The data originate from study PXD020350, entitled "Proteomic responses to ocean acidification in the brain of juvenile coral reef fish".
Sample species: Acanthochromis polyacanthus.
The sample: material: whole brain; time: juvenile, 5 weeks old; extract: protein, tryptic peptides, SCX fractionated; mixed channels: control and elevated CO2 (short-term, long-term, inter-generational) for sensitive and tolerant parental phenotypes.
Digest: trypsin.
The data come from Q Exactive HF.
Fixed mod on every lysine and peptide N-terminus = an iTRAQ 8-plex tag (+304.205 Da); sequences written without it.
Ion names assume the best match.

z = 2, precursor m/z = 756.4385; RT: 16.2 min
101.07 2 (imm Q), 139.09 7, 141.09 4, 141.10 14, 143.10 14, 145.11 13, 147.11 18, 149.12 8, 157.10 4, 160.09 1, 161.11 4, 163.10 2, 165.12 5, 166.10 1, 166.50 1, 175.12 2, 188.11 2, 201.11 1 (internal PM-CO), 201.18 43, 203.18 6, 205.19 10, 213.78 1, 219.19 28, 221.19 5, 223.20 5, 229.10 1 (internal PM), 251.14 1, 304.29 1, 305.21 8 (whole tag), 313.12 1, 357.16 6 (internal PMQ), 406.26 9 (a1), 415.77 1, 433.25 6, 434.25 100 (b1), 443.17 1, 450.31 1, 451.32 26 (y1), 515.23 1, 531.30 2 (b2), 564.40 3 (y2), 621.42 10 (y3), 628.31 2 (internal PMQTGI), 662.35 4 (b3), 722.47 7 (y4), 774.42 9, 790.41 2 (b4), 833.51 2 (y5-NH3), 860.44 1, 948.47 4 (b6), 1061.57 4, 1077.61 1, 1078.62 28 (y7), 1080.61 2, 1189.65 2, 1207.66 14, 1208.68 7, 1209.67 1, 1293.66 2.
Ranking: {"EPMQTGIK": "confident"}
PTMs: only the fixed ones
Theoretical neutral mass: 1510.8639 Da
Share of listed intensity explained: 45%
Bond coverage: 7 of 7